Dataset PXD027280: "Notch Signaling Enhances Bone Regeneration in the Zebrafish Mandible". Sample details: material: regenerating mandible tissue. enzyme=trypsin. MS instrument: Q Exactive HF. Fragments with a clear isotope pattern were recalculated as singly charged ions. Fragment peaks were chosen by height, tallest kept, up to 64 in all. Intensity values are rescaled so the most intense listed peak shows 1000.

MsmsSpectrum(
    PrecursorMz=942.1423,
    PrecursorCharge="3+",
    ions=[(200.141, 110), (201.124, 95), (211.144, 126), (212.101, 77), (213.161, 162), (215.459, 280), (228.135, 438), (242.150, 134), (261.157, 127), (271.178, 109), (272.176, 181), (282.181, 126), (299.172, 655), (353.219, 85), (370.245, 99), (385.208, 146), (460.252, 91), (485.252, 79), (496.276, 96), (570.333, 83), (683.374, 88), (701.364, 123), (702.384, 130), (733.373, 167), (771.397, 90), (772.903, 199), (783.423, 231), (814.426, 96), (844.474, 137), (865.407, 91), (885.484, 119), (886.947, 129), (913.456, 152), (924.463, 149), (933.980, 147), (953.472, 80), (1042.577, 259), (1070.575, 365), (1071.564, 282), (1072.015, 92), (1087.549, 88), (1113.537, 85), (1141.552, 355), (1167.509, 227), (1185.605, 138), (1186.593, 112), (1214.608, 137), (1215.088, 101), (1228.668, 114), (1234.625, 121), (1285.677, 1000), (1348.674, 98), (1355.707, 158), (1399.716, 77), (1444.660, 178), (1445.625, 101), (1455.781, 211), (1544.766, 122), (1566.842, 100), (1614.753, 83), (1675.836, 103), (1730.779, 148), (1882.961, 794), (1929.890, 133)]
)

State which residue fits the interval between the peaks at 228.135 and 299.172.
Observed 71.037, residue mass 71.037, matched to alanine (A).

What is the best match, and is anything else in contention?
AGVAVGDLVLSIDGISTDGMNHLEAQNK
Confidence: 99%
Competing matches: none

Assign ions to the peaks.
261.157 is y2, 460.252 is y4, 702.384 is y6, 953.472 is y8, 1141.552 is y10, 1444.660 is y13, 1614.753 is y15, 865.407 is y16^2, 1929.890 is y18, 1185.605 is y22^2, 1348.674 is y26^2, 228.135 is b3, 299.172 is b4, 683.374 is b8, 200.141 is a3, 271.178 is a4, 385.208 is internal VGDL

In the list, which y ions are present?
y2, y4, y6, y8, y10, y13, y15, y16, y18, y22 and y26.

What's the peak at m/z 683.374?
For m/z 683.374, the assignment is b8: the first 8 residues (AGVAVGDL), charge 1+.

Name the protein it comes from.
PDZ and LIM domain 5 (pdlim5a, Q6DG04), residues 43 to 70.